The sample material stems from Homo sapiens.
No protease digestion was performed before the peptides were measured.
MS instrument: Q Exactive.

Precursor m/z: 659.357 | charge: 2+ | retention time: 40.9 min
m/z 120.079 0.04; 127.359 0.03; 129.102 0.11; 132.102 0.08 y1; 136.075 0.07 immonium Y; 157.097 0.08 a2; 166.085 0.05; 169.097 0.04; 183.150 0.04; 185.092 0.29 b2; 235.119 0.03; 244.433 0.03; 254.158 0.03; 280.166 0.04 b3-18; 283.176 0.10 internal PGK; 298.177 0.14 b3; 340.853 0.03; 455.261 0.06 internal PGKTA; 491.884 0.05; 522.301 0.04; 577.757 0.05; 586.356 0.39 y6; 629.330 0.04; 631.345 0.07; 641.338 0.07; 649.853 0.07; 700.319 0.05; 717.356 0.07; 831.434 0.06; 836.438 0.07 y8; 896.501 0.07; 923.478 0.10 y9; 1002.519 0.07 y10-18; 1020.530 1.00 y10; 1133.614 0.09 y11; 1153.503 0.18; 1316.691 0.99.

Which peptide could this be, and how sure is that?
SPLPSSYPGKTAL (prob. 99%)

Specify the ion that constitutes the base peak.
The signal at m/z 1020.530 corresponds to y10, namely the last 10 residues (PSSYPGKTAL), charge 1+.